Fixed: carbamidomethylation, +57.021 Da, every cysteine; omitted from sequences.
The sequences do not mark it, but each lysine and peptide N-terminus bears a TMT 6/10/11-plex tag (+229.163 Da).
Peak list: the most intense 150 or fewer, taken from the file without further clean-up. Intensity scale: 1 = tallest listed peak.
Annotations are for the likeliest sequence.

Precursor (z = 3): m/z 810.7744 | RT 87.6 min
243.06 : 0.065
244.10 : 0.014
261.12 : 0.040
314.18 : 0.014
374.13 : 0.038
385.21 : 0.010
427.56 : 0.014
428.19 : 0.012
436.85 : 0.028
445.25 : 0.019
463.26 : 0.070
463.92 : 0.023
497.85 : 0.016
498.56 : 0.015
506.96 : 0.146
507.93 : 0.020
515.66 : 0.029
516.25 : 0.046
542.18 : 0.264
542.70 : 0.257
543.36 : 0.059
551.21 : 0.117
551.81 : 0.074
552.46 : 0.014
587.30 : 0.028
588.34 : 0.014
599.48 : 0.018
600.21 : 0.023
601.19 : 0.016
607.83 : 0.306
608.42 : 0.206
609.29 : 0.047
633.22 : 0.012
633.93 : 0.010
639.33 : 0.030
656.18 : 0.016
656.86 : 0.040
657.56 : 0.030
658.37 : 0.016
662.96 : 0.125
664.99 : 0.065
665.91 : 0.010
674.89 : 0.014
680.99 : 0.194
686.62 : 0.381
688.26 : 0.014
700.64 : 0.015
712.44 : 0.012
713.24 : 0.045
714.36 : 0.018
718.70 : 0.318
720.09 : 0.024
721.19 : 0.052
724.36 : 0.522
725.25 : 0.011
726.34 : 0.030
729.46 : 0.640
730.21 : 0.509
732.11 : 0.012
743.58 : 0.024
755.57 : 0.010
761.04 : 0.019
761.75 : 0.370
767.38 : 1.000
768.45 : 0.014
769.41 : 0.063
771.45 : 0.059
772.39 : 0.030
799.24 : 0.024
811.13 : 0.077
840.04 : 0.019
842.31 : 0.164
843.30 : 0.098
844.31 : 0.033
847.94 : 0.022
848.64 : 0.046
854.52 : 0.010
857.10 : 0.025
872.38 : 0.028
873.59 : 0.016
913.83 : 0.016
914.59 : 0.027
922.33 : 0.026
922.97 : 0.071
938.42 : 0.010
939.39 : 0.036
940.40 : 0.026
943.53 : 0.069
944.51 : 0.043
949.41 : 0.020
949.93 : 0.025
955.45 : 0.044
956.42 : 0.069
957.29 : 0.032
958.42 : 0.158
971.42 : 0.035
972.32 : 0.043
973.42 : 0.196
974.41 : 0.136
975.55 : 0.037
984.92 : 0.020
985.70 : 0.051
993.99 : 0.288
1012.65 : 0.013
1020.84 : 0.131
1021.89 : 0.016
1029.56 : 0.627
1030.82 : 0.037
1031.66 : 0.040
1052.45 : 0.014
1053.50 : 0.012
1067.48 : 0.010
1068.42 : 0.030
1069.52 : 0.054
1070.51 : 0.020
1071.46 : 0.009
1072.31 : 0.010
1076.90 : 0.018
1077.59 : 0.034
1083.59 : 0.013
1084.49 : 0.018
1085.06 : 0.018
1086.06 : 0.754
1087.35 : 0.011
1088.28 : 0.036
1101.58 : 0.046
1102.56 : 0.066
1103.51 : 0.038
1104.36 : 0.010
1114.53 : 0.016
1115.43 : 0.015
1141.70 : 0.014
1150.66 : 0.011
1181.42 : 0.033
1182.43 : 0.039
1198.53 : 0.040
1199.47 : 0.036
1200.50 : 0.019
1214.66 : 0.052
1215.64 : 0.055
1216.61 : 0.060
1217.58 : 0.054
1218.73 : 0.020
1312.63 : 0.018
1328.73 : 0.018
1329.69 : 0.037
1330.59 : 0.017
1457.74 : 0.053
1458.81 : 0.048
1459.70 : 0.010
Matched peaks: 1086.06 b20++ | 729.46 b12++ | 718.70 y7 | 607.83 b10++ | 993.99 b18++ | 973.42 y10 | 958.42 b17++ | 974.41 y10 M+1 | 943.53 b7 | 1102.56 y11 | 1216.61 y12 | 1217.58 y12 M+1 | 1457.74 b12 | 1214.66 b10 | 1458.81 b12 M+1 | 1101.58 b9 | 516.25 y5 | 955.45 y10-H2O | 944.51 b7 M+1 | 261.12 y2 | 374.13 y3 | 1103.51 y11 M+1 | 1329.69 y13 | 872.38 b6 | 587.30 y6 | 1330.59 y13 M+1 | 588.34 y6 M+1
First choice: IVDTLTASALNEPSAMAAALEL
Match probability: 0.90
Lower-ranked matches: none close
Molecular formula: C103[13C]4H181N24[15N]O36S
Explained intensity: 31%
Source protein: Malonyl CoA-acyl carrier protein transacylase (fabD, Q8X8I7)
Protein positions: 288-309

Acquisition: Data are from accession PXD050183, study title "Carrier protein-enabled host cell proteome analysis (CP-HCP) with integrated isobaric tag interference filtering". This sample is of Escherichia coli origin. The study tests how a high-abundance recombinant protein (BSA) interferes with quantification of E. coli host cell proteins in TMT-multiplexed carrier-proteome experiments. It compares MS2 and MS3 (SPS with real-time search) acquisition methods and introduces an interference detection channel to flag co-isolation and co-fragmentation. Conditions of this sample: strain: DH5-alpha; material: cell lysate digest; medium: LB broth. Proteins were subjected to digestion with trypsin. The fragmentation method was CID, and the measurements were made on Orbitrap Fusion. Expect fragment mass errors of up to 0.5 m/z.